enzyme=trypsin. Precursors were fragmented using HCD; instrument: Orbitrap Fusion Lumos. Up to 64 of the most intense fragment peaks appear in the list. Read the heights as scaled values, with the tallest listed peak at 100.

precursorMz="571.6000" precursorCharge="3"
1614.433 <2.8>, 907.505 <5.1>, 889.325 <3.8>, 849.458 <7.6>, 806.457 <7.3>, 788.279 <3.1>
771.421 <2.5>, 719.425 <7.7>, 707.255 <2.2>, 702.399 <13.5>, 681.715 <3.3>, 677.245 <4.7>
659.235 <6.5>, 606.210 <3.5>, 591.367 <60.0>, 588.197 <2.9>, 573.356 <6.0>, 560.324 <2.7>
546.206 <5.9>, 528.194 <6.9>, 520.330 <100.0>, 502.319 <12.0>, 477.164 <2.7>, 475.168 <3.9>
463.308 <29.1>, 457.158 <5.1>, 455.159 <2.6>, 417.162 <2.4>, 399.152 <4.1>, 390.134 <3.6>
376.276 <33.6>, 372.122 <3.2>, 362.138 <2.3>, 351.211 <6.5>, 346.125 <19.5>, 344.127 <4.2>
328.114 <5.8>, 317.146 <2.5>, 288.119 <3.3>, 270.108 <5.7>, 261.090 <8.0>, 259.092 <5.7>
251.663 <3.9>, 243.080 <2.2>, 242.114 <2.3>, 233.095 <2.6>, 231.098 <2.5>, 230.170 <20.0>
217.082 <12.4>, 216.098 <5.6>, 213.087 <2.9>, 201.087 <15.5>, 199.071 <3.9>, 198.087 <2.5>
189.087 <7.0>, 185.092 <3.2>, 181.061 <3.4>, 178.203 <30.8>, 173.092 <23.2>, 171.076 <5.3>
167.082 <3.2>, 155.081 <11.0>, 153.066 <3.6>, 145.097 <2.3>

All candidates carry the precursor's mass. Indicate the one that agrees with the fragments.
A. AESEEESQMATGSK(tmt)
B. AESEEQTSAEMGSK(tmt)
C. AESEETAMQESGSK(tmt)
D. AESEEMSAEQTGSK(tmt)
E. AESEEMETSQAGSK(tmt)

E.

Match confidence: almost certain
Assigned peaks: 376.276 y1 +K(tmt), 463.308 y2 +S, 520.330 y3 +G, 591.367 y4 +A, 719.425 y5 +Q, 806.457 y6 +S, 907.505 y7 +T, 201.087 b2 +AE, 288.119 b3 +S, 417.162 b4 +E, 546.206 b5 +E, 677.245 b6 +M, 502.319 y3-H2O, 251.663 y3-H2O^2+, 573.356 y4-H2O, 702.399 y5-NH3, 351.211 y5-H2O^2+, 270.108 b3-H2O, 399.152 b4-H2O, 528.194 b5-H2O, 659.235 b6-H2O, 788.279 b7-H2O, 889.325 b8-H2O, 173.092 a2, 171.076 int. TS-H2O, 189.087 int. TS, 198.087 int. SQ-H2O, 199.071 int. ES-H2O, 213.087 int. ET-H2O, 216.098 int. SQ, 217.082 int. ES, 231.098 int. ET, 233.095 int. EM-CO, 243.080 int. EM-H2O, 259.092 int. EE, 261.090 int. EM, 317.146 int. TSQ, 328.114 int. ESE-H2O, 344.127 int. MET-H2O, 346.125 int. ESE, 362.138 int. MET, 372.122 int. EEM-H2O, 390.134 int. EEM, 475.168 int. ESEE, 477.164 int. SEEM, 230.170 intact tag